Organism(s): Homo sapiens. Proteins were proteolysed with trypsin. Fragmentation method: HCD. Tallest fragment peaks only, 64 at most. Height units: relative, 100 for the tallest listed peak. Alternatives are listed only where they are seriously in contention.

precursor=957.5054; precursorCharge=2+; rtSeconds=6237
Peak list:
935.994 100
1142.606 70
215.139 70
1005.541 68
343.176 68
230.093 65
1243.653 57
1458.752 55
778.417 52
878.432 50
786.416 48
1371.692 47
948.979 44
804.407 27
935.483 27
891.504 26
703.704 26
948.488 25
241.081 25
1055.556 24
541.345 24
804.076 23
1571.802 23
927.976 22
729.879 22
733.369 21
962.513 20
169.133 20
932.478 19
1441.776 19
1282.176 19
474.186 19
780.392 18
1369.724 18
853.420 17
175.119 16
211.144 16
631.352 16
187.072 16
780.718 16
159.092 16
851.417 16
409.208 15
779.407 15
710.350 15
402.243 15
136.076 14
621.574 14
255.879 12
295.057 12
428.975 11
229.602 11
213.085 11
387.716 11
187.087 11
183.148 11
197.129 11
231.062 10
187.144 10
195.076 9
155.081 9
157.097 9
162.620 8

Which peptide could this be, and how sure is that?
  (+43.01)-WILSQTHNIFTQAGVR (confidence 99%)

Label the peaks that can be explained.
m/z 1142.606: y10
m/z 1005.541: y9
m/z 343.176: b2
m/z 230.093: b1
m/z 1243.653: y11
m/z 1458.752: y13
m/z 778.417: y7
m/z 786.416: y14++
m/z 948.979: precursor-NH3++
m/z 891.504: y8
m/z 948.488: precursor-H2O++
m/z 729.879: y13++
m/z 175.119: y1
m/z 631.352: y6
m/z 159.092: W immonium
m/z 402.243: y4
m/z 157.097: internal GV